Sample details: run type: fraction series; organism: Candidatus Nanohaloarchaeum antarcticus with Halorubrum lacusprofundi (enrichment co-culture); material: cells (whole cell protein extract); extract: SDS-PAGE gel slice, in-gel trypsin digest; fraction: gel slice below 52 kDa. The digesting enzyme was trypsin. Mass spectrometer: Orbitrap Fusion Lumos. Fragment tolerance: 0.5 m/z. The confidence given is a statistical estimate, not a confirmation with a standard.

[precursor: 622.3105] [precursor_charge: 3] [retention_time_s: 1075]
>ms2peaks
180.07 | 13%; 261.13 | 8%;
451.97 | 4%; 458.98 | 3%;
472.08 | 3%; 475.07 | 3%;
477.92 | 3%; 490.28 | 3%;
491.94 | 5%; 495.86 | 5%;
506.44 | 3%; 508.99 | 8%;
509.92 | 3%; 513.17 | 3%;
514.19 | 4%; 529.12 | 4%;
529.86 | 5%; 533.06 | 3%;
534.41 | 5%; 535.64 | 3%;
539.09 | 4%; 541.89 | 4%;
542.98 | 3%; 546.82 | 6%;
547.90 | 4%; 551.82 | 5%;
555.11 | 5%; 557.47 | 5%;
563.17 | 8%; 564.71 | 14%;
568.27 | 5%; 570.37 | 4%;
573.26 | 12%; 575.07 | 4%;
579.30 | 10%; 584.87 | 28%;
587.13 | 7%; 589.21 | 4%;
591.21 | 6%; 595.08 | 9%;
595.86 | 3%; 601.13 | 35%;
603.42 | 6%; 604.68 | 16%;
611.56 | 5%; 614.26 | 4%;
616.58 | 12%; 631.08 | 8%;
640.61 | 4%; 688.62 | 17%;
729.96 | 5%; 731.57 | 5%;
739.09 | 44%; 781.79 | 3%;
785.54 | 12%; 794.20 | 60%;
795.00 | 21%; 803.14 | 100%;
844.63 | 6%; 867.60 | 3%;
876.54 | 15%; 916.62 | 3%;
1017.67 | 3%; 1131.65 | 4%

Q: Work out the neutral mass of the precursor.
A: That works out to 1863.910 Da: (m/z − 1.00728) × 3.

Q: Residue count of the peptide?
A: Number of residues: 16.

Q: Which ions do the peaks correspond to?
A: {"603.42": "y5", "731.57": "y6 +K", "916.62": "y8 +GK", "458.98": "y8^2", "1017.67": "y9 +T", "1131.65": "y10 +N", "631.08": "y11^2 +E", "688.62": "y12^2 +D", "739.09": "y13^2 +T", "803.14": "y14^2 +Q", "876.54": "y15^2 +M(ox)", "584.87": "y15^3", "261.13": "b2 +LM(ox)", "490.28": "b4 +QT", "564.71": "b15^3", "616.58": "prec-H2O^3"}

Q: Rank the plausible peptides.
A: LM(ox)QTDENTGKKQQATR (confidence 0.99)

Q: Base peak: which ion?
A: The peak at m/z 803.14 belongs to y14^2, i.e. the last 14 residues (QTDENTGKKQQATR), charge 2+.

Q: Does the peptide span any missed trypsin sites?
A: 2, namely after K10 and K11.